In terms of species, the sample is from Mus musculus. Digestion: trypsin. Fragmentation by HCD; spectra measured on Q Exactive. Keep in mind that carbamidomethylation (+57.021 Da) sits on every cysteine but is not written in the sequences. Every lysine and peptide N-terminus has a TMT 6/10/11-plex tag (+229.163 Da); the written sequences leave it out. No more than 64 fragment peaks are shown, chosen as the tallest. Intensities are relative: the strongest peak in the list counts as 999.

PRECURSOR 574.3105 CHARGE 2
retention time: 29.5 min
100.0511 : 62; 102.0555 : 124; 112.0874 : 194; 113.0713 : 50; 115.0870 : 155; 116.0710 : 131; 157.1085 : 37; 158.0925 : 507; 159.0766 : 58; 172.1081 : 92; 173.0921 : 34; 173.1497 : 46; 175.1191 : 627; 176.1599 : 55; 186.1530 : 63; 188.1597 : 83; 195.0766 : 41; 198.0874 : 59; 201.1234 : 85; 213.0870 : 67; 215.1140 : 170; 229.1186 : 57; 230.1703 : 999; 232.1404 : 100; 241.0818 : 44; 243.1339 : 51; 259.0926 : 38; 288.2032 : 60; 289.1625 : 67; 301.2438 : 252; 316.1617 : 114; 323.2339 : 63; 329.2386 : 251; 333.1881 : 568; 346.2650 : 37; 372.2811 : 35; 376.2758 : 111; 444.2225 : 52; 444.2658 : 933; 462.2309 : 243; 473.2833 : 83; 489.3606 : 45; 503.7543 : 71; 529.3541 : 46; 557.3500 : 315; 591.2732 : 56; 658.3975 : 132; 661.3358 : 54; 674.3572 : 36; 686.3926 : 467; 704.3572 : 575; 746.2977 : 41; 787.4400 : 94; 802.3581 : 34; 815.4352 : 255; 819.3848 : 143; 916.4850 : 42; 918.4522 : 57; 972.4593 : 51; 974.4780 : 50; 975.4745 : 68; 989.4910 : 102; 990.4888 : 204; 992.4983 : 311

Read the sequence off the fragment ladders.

Converting the precursor at m/z 574.3105 (2+) to neutral mass gives 1146.606 Da.

Reading the y ions from the C-terminus, with water plus a proton (19.018) as the start:
y1 175.1191: +156.1013 = R
y2 232.1404: +57.0213 = G
y3 333.1881: +101.0477 = T
y4 462.2309: +129.0428 = E
y5 591.2732: +129.0423 = E
y6 704.3572: +113.0840 = L/I
y7 819.3848: +115.0276 = D
What remains between the final y ion and the whole peptide (MH+)? 328.23 = V with the terminal +229.16

The b series goes from the N-terminus, and its starting value is a proton (1.007):
b1 329.2386: +328.2313 = V with the terminal +229.16
b2 444.2658: +115.0272 = D
b3 557.3500: +113.0842 = L/I
b4 686.3926: +129.0426 = E
b5 815.4352: +129.0426 = E
b6 916.4850: +101.0498 = T
The gap from the last b ion to the whole peptide (MH+, less water) is 213.12, which corresponds to possibly G + R, or N + V (order not shown)

Answer: the peptide is VDLEETGR, with calculated mass 1146.608 Da. The masses do not tell L from I, so that choice is not read from the ladders.

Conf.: 0.99
Matched peaks:
immonium E: 102.0555
immonium R-NH3: 112.0874
y1-H2O: 157.1085
y1-NH3: 158.0925
internal TG: 159.0766
y1: 175.1191
internal DL-CO: 201.1234
y2-NH3: 215.1140
internal DL: 229.1186
whole tag: 230.1703
y2: 232.1404
internal EE-H2O: 241.0818
internal LE: 243.1339
internal EE: 259.0926
a1: 301.2438
y3-NH3: 316.1617
b1: 329.2386
y3: 333.1881
y4-H2O: 444.2225
b2: 444.2658
y4: 462.2309
a3: 529.3541
b3: 557.3500
y5: 591.2732
a4: 658.3975
b4: 686.3926
y6: 704.3572
a5: 787.4400
y7-NH3: 802.3581
b5: 815.4352
y7: 819.3848
b6: 916.4850